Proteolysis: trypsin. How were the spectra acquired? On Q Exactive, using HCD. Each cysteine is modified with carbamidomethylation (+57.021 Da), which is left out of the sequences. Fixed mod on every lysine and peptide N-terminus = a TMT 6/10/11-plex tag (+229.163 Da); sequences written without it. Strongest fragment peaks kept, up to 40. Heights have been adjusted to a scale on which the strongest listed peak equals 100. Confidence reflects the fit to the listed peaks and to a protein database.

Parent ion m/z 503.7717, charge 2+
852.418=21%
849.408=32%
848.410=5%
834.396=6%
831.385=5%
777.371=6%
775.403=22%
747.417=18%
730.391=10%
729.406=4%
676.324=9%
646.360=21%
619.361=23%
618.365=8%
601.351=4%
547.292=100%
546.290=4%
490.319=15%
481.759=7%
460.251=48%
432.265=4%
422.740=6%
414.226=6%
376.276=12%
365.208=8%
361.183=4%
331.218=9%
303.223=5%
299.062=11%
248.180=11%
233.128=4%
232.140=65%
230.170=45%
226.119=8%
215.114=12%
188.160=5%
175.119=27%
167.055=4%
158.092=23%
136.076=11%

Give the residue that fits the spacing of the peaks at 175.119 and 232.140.
Subtraction gives 57.021, which matches the residue mass of glycine (G) (57.021).

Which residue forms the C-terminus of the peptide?
R, arginine.

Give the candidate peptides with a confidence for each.
TTDVEGR
Probability: 0.99

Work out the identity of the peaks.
{"y1-NH3": 158.092, "y1": 175.119, "y2-NH3": 215.114, "tag ion": 230.170, "y2": 232.140, "a1": 303.223, "b1": 331.218, "y3": 361.183, "b2": 432.265, "y4": 460.251, "b3": 547.292, "a4": 618.365, "b4": 646.360, "y6": 676.324, "b5": 775.403}

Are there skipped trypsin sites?
None present.

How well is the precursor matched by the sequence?
theoretical_mz=503.7720; error=-0.5 ppm.